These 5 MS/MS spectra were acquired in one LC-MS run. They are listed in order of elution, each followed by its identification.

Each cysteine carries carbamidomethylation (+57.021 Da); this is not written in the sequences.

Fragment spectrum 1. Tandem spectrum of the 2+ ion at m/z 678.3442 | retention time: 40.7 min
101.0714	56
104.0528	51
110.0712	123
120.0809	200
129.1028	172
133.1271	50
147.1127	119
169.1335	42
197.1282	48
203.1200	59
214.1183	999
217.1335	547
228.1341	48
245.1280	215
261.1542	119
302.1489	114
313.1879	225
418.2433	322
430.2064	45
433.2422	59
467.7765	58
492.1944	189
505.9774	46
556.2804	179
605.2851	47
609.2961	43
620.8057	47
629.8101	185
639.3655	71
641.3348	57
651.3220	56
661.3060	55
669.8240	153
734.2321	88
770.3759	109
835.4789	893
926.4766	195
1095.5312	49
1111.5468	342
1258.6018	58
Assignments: 147.1127: y1 | 261.1542: y2 | 433.2422: y4 | 641.3348: y6 | 770.3759: y7 | 926.4766: y9 | 1111.5468: y11 | 556.2804: y11 2+ | 1258.6018: y12 | 629.8101: y12 2+ | 245.1280: b2 | 302.1489: b3 | 430.2064: b4 | 1095.5312: b11 | 605.2851: b12 2+ | 129.1028: y1-H2O | 620.8057: y12-H2O 2+ | 217.1335: a2 | 669.8240: parent-NH3 2+ | 101.0714: immonium Q | 110.0712: immonium H | 120.0809: immonium F
Putative peptide: PFGQGVEHATANK
Assignment confidence: 0.90
Next best: none in contention

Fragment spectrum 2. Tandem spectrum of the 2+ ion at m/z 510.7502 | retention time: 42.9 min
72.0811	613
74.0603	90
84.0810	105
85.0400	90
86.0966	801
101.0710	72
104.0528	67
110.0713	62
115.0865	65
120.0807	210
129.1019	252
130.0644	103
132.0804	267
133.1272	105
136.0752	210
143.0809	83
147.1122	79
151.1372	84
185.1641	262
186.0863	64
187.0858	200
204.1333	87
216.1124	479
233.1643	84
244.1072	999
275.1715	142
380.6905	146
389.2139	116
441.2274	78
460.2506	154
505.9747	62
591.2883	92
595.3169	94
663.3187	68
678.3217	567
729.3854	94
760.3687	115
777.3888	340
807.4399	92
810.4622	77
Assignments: 147.1122: y1 | 204.1333: y2 | 275.1715: y3 | 389.2139: y4 | 460.2506: y5 | 591.2883: y6 | 678.3217: y7 | 777.3888: y8 | 244.1072: b2 | 129.1019: y1-H2O | 760.3687: y8-NH3 | 216.1124: a2 | 186.0863: int(AN) | 72.0811: immonium V | 84.0810: immonium K-NH3 | 104.0528: immonium M
Putative peptide: GWVSMANAGK
Assignment confidence: 0.99
Next best: none in contention

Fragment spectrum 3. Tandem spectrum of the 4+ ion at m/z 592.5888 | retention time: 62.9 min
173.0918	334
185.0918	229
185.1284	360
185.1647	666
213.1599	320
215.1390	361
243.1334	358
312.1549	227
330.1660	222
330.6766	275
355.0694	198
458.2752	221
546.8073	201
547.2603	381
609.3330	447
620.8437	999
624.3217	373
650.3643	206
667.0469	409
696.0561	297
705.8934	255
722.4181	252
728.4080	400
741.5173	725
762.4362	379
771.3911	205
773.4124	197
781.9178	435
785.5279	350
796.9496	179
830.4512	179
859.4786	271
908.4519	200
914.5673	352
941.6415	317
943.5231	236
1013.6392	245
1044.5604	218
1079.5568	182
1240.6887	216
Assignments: 609.3330: y5 | 722.4181: y6 | 859.4786: y7 | 1044.5604: y9 | 1240.6887: y11 | 620.8437: y11 2+ | 705.8934: y13 2+ | 762.4362: y14 2+ | 667.0469: y18 3+ | 696.0561: y19 3+ | 728.4080: y20 3+ | 185.1284: b2 | 547.2603: int(PSPQH)
Putative peptide: ALPSPQHILGLPVGQHIYLSAR
Assignment confidence: 0.90
Next best: none in contention

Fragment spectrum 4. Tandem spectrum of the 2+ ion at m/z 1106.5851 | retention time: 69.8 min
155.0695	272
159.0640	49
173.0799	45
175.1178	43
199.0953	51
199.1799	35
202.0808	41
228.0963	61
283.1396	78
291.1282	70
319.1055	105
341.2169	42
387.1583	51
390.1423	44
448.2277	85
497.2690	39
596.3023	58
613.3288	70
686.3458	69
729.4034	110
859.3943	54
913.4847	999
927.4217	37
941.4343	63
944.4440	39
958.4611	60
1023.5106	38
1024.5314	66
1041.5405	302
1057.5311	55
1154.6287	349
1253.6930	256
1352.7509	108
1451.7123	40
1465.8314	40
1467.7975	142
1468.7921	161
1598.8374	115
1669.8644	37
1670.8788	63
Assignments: 175.1178: y1 | 448.2277: y3 | 729.4034: y6 | 913.4847: y8 | 1041.5405: y9 | 1154.6287: y10 | 1253.6930: y11 | 1352.7509: y12 | 1467.7975: y13 | 1598.8374: y14 | 1669.8644: y15 | 341.2169: b3 | 613.3288: b6 | 859.3943: b8 | 958.4611: b9 | 1057.5311: b10 | 596.3023: b6-NH3 | 941.4343: b9-NH3 | 199.1799: a2 | 202.0808: int(NS) | 387.1583: int(NSNA) | 1468.7921: y13 13C | 1670.8788: y15 13C
Putative peptide: LLNSNAMDVVLQPSPALSWR isolated at M+1
Assignment confidence: 0.90
Next best: none in contention

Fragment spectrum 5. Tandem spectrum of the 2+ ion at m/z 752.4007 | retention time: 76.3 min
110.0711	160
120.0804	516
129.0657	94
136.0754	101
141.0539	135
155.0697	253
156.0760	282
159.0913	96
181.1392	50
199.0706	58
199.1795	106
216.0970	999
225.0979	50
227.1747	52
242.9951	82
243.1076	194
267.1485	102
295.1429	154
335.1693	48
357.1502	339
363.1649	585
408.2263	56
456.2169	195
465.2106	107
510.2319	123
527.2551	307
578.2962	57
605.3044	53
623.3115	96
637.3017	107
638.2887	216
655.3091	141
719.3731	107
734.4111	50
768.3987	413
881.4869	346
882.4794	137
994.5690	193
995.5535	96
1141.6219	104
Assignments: 156.0760: y1 | 243.1076: y2 | 357.1502: y3 | 456.2169: y4 | 527.2551: y5 | 655.3091: y6 | 768.3987: y7 | 881.4869: y8 | 994.5690: y9 | 1141.6219: y10 | 216.0970: b2 | 363.1649: b3 | 510.2319: b4 | 623.3115: b5 | 225.0979: y2-H2O | 637.3017: y6-H2O | 638.2887: y6-NH3 | 199.0706: b2-NH3 | 605.3044: b5-H2O | 719.3731: b6-NH3 | 335.1693: a3 | 199.1795: int(LL-CO) | 227.1747: int(LL) | 267.1485: int(FF-CO) | 295.1429: int(FF) | 408.2263: int(FFL) | 110.0711: immonium H | 120.0804: immonium F
Putative peptide: TNFFLLLQAVNSH
Assignment confidence: 0.99
Next best: none in contention

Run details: The sample is from Homo sapiens. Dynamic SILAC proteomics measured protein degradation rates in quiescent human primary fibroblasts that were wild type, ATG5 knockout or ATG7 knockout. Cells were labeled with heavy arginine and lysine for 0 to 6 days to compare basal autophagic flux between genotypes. The data were collected using HCD fragmentation.